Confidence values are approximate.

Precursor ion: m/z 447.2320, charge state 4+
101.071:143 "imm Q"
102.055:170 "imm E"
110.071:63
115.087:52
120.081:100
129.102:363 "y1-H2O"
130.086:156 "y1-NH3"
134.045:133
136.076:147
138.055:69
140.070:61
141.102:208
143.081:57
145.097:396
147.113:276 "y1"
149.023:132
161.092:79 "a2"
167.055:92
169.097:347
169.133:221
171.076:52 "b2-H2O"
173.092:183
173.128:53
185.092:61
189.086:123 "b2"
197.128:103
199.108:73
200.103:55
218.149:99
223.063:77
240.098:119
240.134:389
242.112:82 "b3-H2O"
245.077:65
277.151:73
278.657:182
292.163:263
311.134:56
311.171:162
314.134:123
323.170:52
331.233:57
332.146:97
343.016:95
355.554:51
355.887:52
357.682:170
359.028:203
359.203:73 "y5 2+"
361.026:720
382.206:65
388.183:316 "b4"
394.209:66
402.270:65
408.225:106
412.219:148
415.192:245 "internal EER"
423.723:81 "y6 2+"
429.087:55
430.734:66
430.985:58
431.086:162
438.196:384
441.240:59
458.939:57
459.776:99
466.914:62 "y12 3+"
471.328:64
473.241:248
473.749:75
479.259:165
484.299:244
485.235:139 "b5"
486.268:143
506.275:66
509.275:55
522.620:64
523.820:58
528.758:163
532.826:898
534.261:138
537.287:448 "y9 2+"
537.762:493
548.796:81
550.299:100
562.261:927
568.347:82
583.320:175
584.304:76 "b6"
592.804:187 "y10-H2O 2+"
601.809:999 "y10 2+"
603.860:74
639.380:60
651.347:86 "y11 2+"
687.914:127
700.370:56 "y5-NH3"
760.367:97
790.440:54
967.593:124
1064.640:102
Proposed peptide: TSAQPVEGAVEERERK (almost certain)
PTMs: none; Formula: C73H124N24O28; Theoretical neutral mass: 1784.9017 Da; Precursor error: -1.6 ppm; Matched intensity: 26%; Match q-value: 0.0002; Protein match: Regulating synaptic membrane exocytosis protein 1 (RIMS1, Q86UR5); Organism: Homo sapiens; Neutral mass: 1784.899 Da; Residues the ladder does not order: T1-S2, A3-Q4, G8-V10, E12-R15

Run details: Organism(s): Homo sapiens. The sample: material: brain; extract: sarkosyl-insoluble fraction; method: label-free LC-MS/MS, Q Exactive Plus. Protein digestion was performed with trypsin. Frag. method: HCD.